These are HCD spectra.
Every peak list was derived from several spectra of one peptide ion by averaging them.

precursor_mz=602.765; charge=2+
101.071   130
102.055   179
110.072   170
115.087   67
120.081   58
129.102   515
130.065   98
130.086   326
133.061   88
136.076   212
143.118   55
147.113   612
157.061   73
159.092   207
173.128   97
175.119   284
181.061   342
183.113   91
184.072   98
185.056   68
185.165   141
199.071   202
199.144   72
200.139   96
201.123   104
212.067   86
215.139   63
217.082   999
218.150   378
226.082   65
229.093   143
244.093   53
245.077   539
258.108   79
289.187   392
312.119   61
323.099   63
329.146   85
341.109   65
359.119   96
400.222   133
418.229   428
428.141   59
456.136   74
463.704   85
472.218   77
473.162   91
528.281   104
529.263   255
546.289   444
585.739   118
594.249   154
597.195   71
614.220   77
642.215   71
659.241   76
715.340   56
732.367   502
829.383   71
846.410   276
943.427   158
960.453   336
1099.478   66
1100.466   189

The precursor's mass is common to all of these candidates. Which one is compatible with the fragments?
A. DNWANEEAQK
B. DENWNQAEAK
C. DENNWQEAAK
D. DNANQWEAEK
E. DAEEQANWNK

(C)
Matched b and y ions per candidate: 1 for A, 9 for B, 12 for C, 1 for D and 1 for E.

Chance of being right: 0.99
Peak labels: y1 (147.113) | y2 (218.150) | y3 (289.187) | y4 (418.229) | y5 (546.289) | y6 (732.367) | y7 (846.410) | y8 (960.453) | b2 (245.077) | b3 (359.119) | b4 (473.162) | b5 (659.241) | y1-H2O (129.102) | y1-NH3 (130.086) | y2-H2O (200.139) | y2-NH3 (201.123) | y4-H2O (400.222) | y5-H2O (528.281) | y5-NH3 (529.263) | y6-NH3 (715.340) | y7-NH3 (829.383) | y8-NH3 (943.427) | y8-NH3²⁺ (472.218) | b3-H2O (341.109) | b4-NH3 (456.136) | b5-NH3 (642.215) | a2 (217.082) | precursor-NH3²⁺ (594.249) | internal-EN-H2O (226.082) | internal-NN (229.093) | internal-EN (244.093) | internal-QE (258.108) | internal-QEA (329.146) | imm. Q (101.071) | imm. E (102.055) | imm. W (159.092)